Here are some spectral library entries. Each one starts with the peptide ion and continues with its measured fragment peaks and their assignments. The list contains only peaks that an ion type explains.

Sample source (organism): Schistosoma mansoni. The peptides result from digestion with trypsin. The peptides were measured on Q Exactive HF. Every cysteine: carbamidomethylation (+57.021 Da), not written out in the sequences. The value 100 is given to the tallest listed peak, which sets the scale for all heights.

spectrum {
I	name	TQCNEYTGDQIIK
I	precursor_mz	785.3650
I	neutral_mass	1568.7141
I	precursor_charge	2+
peak  m/z (Th)  Relative intensity %  label
1  130.086  11  y1-NH3
2  133.042  13  immonium C(cam)
3  147.113  15  y1
4  230.113  65  b2
5  275.080  8  internal CN
6  390.143  15  b3
7  404.124  16  internal CNE
8  501.339  25  y4
9  673.387  43  y6
10  774.437  72  y7
11  937.496  49  y8
12  1066.535  48  y9
13  1180.582  31  y10
14  1340.607  100  y11
}
How sure: very strong, 99%

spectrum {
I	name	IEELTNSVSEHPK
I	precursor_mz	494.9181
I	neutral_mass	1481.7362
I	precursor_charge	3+
peak  m/z (Th)  Relative intensity %  label
1  110.071  34  immonium H
2  129.102  24  y1-H2O
3  130.086  7  y1-NH3
4  147.113  14  y1
5  215.139  58  a2
6  225.123  4  b2-H2O
7  226.155  7  y2-H2O
8  243.134  37  b2
9  244.165  30  y2
10  336.130  14  internal SEH-H2O
11  354.141  33  internal SEH
12  372.177  20  b3
13  381.224  17  y3
14  597.298  100  y5
15  696.367  24  y6
16  783.401  16  y7
17  897.444  24  y8
18  998.489  21  y9
}
How sure: very strong, 99%

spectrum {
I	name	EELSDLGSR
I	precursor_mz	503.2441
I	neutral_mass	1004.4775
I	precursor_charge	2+
peak  m/z (Th)  Relative intensity %  label
1  84.045  12  immonium E-H2O
2  86.097  100  immonium L/I
3  102.055  8  a1
4  158.092  4  y1-NH3
5  175.119  11  y1
6  231.096  14  a2
7  240.134  2  internal LGS-H2O
8  241.082  12  b2-H2O
9  258.144  17  internal LGS
10  259.092  15  b2
11  302.145  5  y3-NH3
12  319.172  18  y3
13  354.165  3  b3-H2O
14  432.255  44  y4
15  547.281  26  y5
16  634.316  62  y6
17  747.399  49  y7
}
How sure: very strong, 99%

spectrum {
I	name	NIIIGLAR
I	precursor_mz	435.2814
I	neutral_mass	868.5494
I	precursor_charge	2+
peak  m/z (Th)  Relative intensity %  label
1  86.097  98  immonium L/I
2  87.055  9  a1
3  158.092  4  y1-NH3
4  175.119  35  y1
5  200.139  57  a2
6  228.134  25  b2
7  284.197  4  internal IIG
8  341.217  5  b3
9  355.236  3  internal IGLA
10  416.260  24  y4
11  529.346  30  y5
12  642.428  100  y6
}
How sure: strong, 90%